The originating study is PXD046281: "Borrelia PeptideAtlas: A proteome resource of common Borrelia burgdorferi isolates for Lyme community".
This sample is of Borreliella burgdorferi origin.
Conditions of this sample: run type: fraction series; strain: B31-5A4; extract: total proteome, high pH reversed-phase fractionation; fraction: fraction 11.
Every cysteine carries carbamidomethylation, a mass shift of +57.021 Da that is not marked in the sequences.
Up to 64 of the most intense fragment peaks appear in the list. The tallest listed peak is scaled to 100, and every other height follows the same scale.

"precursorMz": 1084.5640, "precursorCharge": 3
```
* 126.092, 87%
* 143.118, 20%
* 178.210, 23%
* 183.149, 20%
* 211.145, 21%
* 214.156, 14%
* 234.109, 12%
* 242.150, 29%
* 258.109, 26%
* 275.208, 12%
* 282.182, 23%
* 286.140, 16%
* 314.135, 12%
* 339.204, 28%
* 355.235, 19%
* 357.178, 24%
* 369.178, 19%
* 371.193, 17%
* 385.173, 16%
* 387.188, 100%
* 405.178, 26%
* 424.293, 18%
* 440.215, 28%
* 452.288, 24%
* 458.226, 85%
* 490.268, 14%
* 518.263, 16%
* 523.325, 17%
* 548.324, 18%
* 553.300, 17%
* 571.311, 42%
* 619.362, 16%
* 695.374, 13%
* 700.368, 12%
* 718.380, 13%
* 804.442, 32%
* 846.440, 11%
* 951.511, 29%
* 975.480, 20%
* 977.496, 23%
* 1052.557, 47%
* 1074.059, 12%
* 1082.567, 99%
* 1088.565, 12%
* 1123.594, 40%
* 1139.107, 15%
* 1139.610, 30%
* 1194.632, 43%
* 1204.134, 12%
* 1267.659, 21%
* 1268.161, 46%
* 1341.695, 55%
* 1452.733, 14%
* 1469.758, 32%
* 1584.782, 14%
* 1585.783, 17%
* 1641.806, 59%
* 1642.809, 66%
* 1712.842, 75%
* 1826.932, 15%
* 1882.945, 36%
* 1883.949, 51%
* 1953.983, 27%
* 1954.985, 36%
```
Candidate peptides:
1. (+42.01)-TDKALFGAEIPIAGIAGDQFAATFGQACLKK, 0.99
Mods: acetylation on the N-terminus
Chemical formula: C147H231N37O44S
Cleavages seen: 22 of 30
Ion assignments:
183.149 → internal IP-CO
211.145 → internal IP
242.150 → internal IAG
258.109 → internal GAE
275.208 → y2
282.182 → internal PIA
339.204 → internal PIAG
355.235 → internal IAGI
357.178 → internal IAGD
369.178 → b3-H2O
371.193 → internal GAEI
387.188 → b3
405.178 → internal FGAE
440.215 → b4-H2O
452.288 → internal PIAGI
458.226 → b4
523.325 → internal PIAGIA
548.324 → y4
553.300 → b5-H2O
571.311 → b5
619.362 → y5
700.368 → b6-H2O
718.380 → b6
804.442 → y7
846.440 → b8
951.511 → y8
975.480 → b9
977.496 → y19^2
1052.557 → y9
1074.059 → y21-NH3^2
1082.567 → y21^2
1088.565 → b10
1123.594 → y10
1139.107 → y22^2
1139.610 → y22^2 13C
1194.632 → y11
1267.659 → y25^2
1268.161 → y25^2 13C
1341.695 → y12
1452.733 → y13-NH3
1469.758 → y13
1584.782 → y14
1585.783 → y14 13C
1641.806 → y15
1642.809 → y15 13C
1712.842 → y16
1882.945 → y18
1883.949 → y18 13C
1953.983 → y19
1954.985 → y19 13C